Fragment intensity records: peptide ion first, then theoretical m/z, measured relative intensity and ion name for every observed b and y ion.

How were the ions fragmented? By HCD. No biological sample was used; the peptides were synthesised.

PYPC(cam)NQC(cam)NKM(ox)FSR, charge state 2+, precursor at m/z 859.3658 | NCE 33
175.119 58 y1
261.123 97 b2
262.151 40 y2
409.219 76 y3
556.255 54 y4
680.781 153 y10²⁺
729.308 999 y11²⁺
798.393 48 y6
810.839 122 y12²⁺
958.423 101 y7
1086.482 35 y8
1200.525 73 y9
1457.608 110 y11

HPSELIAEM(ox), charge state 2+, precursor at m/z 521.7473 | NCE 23
166.053 999 y1
295.096 144 y2
366.133 252 y3
439.224 34 b8²⁺
564.278 68 b5
677.362 92 b6
748.399 103 b7
877.441 296 b8

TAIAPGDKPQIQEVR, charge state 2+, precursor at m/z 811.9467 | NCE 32
173.092 223 b2
175.119 55 y1
274.187 117 y2
286.176 450 b3
357.213 119 b4
403.230 22 y3
435.246 9 y7²⁺
454.266 6 b5
499.293 48 y8²⁺
531.289 37 y4
556.807 20 y9²⁺
585.317 35 y10²⁺
626.314 10 b7
633.844 999 y11²⁺
644.373 25 y5
669.362 386 y12²⁺
725.904 92 y13²⁺
754.409 9 b8
761.423 25 y14²⁺
772.431 21 y6
869.484 457 y7
997.579 210 y8
1112.606 33 y9
1169.627 89 y10
1266.680 759 y11
1337.717 125 y12
1349.706 11 b13
1450.801 15 y13

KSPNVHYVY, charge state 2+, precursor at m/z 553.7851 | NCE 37
182.081 630 y1
216.134 165 b2
281.150 197 y2
332.182 811 b6²⁺
413.714 199 b7²⁺
463.248 49 b8²⁺
526.298 426 b5
581.272 238 y4
663.357 999 b6
826.421 177 b7
891.436 174 y7
978.468 59 y8

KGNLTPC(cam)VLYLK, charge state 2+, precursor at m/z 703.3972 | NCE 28
147.113 366 y1
186.124 66 b2
260.197 395 y2
300.167 74 b3
386.195 85 b7²⁺
413.251 139 b4
423.260 312 y3
435.729 78 b8²⁺
446.752 19 y7²⁺
492.271 106 b9²⁺
497.276 136 y8²⁺
514.298 312 b5
536.344 169 y4
573.802 65 b10²⁺
611.351 19 b6
630.344 15 b11²⁺
635.413 31 y5
771.382 122 b7
795.443 28 y6
870.450 348 b8
892.496 999 y7
983.534 552 b9
993.544 382 y8
1106.628 100 y9
1146.598 401 b10
1220.671 94 y10
1259.682 210 b11
1277.692 299 y11

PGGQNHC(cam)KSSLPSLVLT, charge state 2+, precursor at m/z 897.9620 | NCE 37
155.081 185 b2
340.162 200 b4
454.204 338 b5
583.772 959 b11²⁺
591.263 832 b6
632.299 434 b12²⁺
675.815 870 b13²⁺
732.357 575 b14²⁺
751.294 641 b7
781.891 143 b15²⁺
879.389 471 b8
1053.453 406 b10
1166.537 999 b11

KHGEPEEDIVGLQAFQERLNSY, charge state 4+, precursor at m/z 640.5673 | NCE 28
182.081 461 y1
266.161 37 b2
269.113 366 y2
339.664 39 b6²⁺
383.156 52 y3
397.860 24 b11³⁺
404.185 94 b7²⁺
435.554 67 b12³⁺
452.225 82 b4
455.225 34 y7²⁺
461.699 347 b8²⁺
478.240 52 b13³⁺
496.240 40 y4
501.919 90 b14³⁺
518.241 490 b9²⁺
528.759 102 y8²⁺
564.278 15 y9²⁺
567.775 385 b10²⁺
596.286 999 b11²⁺
628.307 31 y10²⁺
652.341 116 y5
652.828 772 b12²⁺
678.321 47 b6
688.676 53 b18³⁺
716.857 569 b13²⁺
752.376 748 b14²⁺
762.894 44 y13²⁺
781.384 331 y6
793.396 81 b21³⁺
807.363 42 b7
825.910 68 b15²⁺
889.939 32 b16²⁺
909.442 490 y7
922.390 189 b8
954.460 15 b17²⁺
1032.511 28 b18²⁺
1035.474 162 b9
1056.511 214 y8
1089.053 30 b19²⁺
1127.548 138 y9
1134.543 101 b10
1191.564 93 b11
1304.648 33 b12

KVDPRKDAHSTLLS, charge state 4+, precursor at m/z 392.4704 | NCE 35
106.050 664 y1
110.071 228 imm. H
219.134 42 y2
228.171 29 b2
343.198 999 b3
412.555 19 b11³⁺
447.237 439 y12³⁺
480.260 14 y13³⁺
486.261 87 y9²⁺
524.288 75 b9²⁺
567.804 39 b10²⁺
618.328 161 b11²⁺
674.870 71 b12²⁺
839.473 14 b7

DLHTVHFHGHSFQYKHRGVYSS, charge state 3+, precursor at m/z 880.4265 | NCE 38
366.177 999 b3
467.225 307 b4
494.243 85 b8²⁺
668.336 204 y6
686.344 120 y11²⁺
703.352 88 b6
805.395 463 y7
826.900 166 y14²⁺
850.421 147 b7
895.430 248 y15²⁺
933.490 301 y8
968.964 217 y16²⁺
1096.553 263 y9
1224.612 156 y10
1371.680 130 y11